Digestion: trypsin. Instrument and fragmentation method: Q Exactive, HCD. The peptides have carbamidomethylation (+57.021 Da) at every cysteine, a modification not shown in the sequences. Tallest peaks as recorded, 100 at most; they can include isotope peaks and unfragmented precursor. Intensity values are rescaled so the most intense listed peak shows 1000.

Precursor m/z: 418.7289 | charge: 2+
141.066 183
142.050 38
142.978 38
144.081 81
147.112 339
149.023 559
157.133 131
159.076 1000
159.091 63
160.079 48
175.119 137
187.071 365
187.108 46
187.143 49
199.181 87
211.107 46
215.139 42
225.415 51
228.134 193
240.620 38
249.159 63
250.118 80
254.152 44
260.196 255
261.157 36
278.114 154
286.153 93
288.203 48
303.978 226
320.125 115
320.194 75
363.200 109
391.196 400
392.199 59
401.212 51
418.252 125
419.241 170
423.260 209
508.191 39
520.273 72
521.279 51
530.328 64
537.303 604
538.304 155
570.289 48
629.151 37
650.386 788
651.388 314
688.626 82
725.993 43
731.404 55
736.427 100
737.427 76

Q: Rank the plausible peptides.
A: DALNYLK
How sure: very high, 98%

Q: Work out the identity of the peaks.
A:
- y1, 147.112
- a2, 159.076
- a2 isotope, 160.079
- b2, 187.071
- int LN, 228.134
- int NY-CO, 250.118
- y2, 260.196
- int NY, 278.114
- int LNY, 391.196
- int LNY isotope, 392.199
- y3, 423.260
- y4-NH3, 520.273
- y4-NH3 isotope, 521.279
- y4, 537.303
- y4 isotope, 538.304
- y5, 650.386
- y5 isotope, 651.388

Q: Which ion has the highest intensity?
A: The ion a2 gives the peak at m/z 159.076; it corresponds to the first 2 residues (DA), charge 1+, minus CO.

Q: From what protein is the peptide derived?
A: RNA helicase (RIGI, A0ABI0NX25), residues 640 to 646 (other genes whose proteins hold it: 2).

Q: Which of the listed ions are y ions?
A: y1, y2, y3, y4 and y5.